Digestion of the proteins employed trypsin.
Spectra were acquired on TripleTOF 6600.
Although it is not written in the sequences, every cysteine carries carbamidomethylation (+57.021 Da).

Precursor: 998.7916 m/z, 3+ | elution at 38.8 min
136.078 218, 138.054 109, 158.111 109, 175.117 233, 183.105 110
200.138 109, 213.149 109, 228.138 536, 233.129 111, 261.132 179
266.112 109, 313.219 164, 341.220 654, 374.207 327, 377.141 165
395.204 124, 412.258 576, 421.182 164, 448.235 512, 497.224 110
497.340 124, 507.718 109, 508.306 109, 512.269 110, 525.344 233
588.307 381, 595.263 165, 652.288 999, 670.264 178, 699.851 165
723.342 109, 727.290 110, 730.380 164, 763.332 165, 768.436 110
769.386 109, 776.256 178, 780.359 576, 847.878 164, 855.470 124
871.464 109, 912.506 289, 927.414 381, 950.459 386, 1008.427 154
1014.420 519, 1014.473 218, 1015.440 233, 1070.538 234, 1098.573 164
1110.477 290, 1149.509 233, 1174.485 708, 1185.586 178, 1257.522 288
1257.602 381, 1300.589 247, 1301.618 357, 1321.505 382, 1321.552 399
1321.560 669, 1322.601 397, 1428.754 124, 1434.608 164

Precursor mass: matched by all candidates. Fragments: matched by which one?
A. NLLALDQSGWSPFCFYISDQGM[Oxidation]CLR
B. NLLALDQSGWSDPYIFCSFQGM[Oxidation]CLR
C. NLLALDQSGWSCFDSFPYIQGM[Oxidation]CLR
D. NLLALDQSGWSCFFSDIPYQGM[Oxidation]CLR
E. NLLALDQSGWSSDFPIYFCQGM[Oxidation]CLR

The answer is B. Matching the b and y ions to the spectrum gives 13 for A, 18 for B, 13 for C, 13 for D and 13 for E.

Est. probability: 0.99
Matched peaks:
652.288  y5
1174.485  y9
341.220  b3
780.359  y6
412.258  b4
228.138  b2
448.235  y3
1321.552  y10
950.459  y8-CH4SO
927.414  y7
374.207  int(PYI)
175.117  y1
525.344  b5
136.078  immonium Y
1185.586  b11
595.263  y4
763.332  y6-NH3
313.219  a3
847.878  y13(2+)
1098.573  b10
1434.608  y11
855.470  b8
768.436  b7
200.138  a2
508.306  b5-NH3